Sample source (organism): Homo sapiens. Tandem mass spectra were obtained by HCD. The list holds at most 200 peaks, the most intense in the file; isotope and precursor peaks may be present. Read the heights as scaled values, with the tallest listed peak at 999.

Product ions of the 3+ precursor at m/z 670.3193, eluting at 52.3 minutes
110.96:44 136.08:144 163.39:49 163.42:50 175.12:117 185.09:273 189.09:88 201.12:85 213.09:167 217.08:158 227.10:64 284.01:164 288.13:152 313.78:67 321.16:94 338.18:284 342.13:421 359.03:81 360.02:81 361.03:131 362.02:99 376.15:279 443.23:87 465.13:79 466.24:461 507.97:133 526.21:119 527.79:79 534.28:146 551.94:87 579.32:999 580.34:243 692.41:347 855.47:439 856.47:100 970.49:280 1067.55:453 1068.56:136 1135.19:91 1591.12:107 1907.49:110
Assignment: SESPSPEDIPDYLLQYR
P(correct): 99%
Runners-up: none
Monoisotopic mass: 2007.9426 Da; Source protein: RNA polymerase II elongation factor ELL3 (ELL3, Q9HB65); Position in protein: 276-292; Species: Homo sapiens; Neutral mass: 2007.936 Da; Residues whose order the peaks leave open: S1-E2, S3-I9
Labelled peaks: 136.08 is imm(Y), 175.12 is y1, 185.09 is int SP, 189.09 is a2, 213.09 is int PD, 217.08 is b2, 227.10 is int PE, 321.16 is y2-NH3, 338.18 is y2, 342.13 is int PED, 376.15 is int PDY, 466.24 is y3, 526.21 is int PSPED, 534.28 is y8++, 579.32 is y4, 692.41 is y5, 855.47 is y6, 856.47 is y6 13C, 970.49 is y7, 1067.55 is y8, 1068.56 is y8 13C